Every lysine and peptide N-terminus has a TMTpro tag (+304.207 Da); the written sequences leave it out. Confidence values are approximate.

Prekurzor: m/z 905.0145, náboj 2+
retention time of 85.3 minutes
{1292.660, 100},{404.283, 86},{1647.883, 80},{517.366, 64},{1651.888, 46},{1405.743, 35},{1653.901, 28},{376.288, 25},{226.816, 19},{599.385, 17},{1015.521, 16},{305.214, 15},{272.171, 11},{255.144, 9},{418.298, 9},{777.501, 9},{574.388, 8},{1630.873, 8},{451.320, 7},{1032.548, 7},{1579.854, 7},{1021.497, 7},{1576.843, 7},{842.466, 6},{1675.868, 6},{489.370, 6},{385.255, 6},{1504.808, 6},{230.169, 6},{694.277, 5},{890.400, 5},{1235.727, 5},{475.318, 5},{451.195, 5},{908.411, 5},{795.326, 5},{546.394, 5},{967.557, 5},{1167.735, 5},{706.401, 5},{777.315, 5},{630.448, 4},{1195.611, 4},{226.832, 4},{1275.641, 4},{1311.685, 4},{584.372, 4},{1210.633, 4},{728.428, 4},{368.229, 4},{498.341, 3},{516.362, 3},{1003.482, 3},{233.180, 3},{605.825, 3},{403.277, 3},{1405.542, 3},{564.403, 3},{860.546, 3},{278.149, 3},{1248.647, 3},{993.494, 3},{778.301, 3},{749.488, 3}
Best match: VIPYW[+3.9949]NETILPR (prob. 90%)
Elemental formula: C79[13C]7H134N18[15N]2O22; Theoretical neutral mass: 1808.0157 Da; Precursor mass error: -0.7 ppm; Bond coverage: 10 of 11; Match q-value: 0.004; Residues the ladder does not order: P11-R12
Interpreted peaks:
| m/z | ion |
|---|---|
| 272.171 | y2 |
| 385.255 | y3 |
| 498.341 | y4 |
| 599.385 | y5 |
| 728.428 | y6 |
| 842.466 | y7 |
| 1032.548 | y8 |
| 1195.611 | y9 |
| 1292.660 | y10 |
| 1405.743 | y11 |
| 404.283 | b1 |
| 517.366 | b2 |
| 967.557 | b5 |
| 1210.633 | b7 |
| 1311.685 | b8 |
| 255.144 | y2-NH3 |
| 368.229 | y3-NH3 |
| 1015.521 | y8-NH3 |
| 1275.641 | y10-NH3 |
| 376.288 | a1 |
| 489.370 | a2 |
| 451.195 | int PYW[+3.9949] |
| 694.277 | int PYW[+3.9949]NE |
| 795.326 | int PYW[+3.9949]NET |
| 305.214 | tag ion |

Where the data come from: The digest was prepared with trypsin. The data come from Orbitrap Fusion Lumos.